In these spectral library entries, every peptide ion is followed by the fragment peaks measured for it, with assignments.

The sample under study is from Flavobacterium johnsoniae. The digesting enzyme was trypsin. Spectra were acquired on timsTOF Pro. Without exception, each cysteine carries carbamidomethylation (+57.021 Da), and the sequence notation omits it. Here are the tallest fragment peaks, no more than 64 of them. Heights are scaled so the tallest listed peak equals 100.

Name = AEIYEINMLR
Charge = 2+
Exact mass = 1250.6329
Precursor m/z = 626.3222
228.134;2.9 int(IN)
250.157;3.0
296.109;3.6
314.172;6.1 b3
330.118;3.0
411.248;3.4
419.246;9.2 y3
429.242;4.4
434.197;3.1
436.197;3.0
459.218;5.9 b4-H2O
469.751;3.0 y7(2+)
476.239;13.1
485.257;3.6
488.273;3.4
493.198;9.7
517.241;5.0
533.291;23.1 y4
542.262;4.8
544.284;5.0
557.253;2.9
568.304;3.1
575.284;9.1
594.316;3.0
604.260;14.1
606.275;4.4 b5
609.821;5.6
614.283;2.9
643.409;4.1
646.369;37.3 y5
667.297;3.0
685.319;12.6
687.327;3.0
700.369;11.3
703.329;8.8
716.367;5.4
741.364;3.2
747.301;4.3
757.397;6.8 y6-H2O
765.384;3.7
771.407;12.0
775.410;59.2 y6
779.412;3.5
781.374;3.2
800.371;4.1
811.371;6.9
834.474;5.4
868.462;55.4
912.467;2.9
920.429;4.1
921.456;6.4 y7-NH3
938.478;100.0 y7
940.484;5.6
966.428;2.9
969.501;16.7
990.544;4.6
1006.536;4.1
1007.484;3.8
1026.484;11.0
1028.520;3.0
1037.523;3.2
1051.558;24.3 y8
1149.552;3.2
1179.640;9.9
$$$$
Confidence in the match: near certain, 99%